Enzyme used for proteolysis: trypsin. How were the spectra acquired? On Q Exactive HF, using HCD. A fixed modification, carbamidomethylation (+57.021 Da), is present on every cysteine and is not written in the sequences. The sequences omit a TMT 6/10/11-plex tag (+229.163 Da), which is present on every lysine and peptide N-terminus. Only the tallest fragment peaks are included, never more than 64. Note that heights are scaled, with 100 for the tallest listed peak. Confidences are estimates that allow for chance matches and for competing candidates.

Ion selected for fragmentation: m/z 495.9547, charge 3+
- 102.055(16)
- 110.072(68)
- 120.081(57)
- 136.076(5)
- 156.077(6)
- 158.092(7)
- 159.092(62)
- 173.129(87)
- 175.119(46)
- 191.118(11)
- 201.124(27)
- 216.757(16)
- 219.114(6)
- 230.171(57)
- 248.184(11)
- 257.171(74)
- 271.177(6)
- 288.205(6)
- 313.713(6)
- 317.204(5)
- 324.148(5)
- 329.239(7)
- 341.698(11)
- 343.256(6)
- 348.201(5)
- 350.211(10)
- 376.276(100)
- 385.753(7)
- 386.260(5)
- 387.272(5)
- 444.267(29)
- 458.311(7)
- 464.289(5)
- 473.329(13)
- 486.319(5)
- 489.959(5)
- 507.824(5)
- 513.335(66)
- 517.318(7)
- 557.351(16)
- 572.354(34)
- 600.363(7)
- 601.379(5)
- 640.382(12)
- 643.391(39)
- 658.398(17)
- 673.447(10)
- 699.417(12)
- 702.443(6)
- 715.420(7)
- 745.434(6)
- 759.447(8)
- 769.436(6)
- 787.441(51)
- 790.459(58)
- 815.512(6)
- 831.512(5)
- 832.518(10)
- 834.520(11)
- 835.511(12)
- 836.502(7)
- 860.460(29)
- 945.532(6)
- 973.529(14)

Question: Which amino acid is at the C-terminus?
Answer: Residue: lysine (K).

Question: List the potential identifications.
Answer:
  VDITEWHK, probability 99%

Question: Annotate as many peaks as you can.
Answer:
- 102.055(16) Imm-E
- 110.072(68) Imm-H
- 120.081(57) ?
- 136.076(5) ?
- 156.077(6) ?
- 158.092(7) ?
- 159.092(62) Imm-W
- 173.129(87) ?
- 175.119(46) ?
- 191.118(11) ?
- 201.124(27) ?
- 216.757(16) ?
- 219.114(6) ?
- 230.171(57) intact tag
- 248.184(11) ?
- 257.171(74) y2++
- 271.177(6) ?
- 288.205(6) ?
- 313.713(6) ?
- 317.204(5) ?
- 324.148(5) internal WH
- 329.239(7) b1
- 341.698(11) y3-NH3++
- 343.256(6) ?
- 348.201(5) y6+++
- 350.211(10) y3++
- 376.276(100) y1
- 385.753(7) ?
- 386.260(5) ?
- 387.272(5) ?
- 444.267(29) b2
- 458.311(7) ?
- 464.289(5) ?
- 473.329(13) ?
- 486.319(5) ?
- 489.959(5) ?
- 507.824(5) ?
- 513.335(66) y2
- 517.318(7) ?
- 557.351(16) b3
- 572.354(34) ?
- 600.363(7) ?
- 601.379(5) ?
- 640.382(12) b4-H2O
- 643.391(39) ?
- 658.398(17) b4
- 673.447(10) ?
- 699.417(12) y3
- 702.443(6) ?
- 715.420(7) ?
- 745.434(6) ?
- 759.447(8) a5
- 769.436(6) b5-H2O
- 787.441(51) b5
- 790.459(58) ?
- 815.512(6) ?
- 831.512(5) ?
- 832.518(10) ?
- 834.520(11) ?
- 835.511(12) ?
- 836.502(7) ?
- 860.460(29) ?
- 945.532(6) a6
- 973.529(14) b6